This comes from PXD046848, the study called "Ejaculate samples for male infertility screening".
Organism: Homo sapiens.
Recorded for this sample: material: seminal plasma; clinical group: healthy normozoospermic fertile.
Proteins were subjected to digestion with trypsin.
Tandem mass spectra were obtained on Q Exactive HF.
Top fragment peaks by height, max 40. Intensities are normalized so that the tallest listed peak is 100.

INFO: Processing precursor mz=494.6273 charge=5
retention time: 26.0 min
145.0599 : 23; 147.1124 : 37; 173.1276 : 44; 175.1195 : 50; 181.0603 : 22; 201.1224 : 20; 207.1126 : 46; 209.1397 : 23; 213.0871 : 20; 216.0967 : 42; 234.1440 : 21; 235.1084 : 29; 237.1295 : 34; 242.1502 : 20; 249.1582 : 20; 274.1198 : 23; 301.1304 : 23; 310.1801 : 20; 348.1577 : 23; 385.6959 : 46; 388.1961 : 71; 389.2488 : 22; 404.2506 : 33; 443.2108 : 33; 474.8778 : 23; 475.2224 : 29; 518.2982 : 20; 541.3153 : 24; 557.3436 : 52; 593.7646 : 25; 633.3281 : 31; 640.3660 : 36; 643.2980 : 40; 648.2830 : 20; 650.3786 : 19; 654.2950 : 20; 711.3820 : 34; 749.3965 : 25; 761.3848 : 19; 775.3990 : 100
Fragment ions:
145.0599  b2
147.1124  y1
274.1198  b3-H2O
385.6959  y6++
443.2108  y7++
474.8778  y12+++
518.2982  y4
633.3281  y5
643.2980  y11++
Possible identities:
  GSFSIQYTYHVDAN(deam)DHDQSRK - 0.80
Precursor neutral mass: 2468.100 Da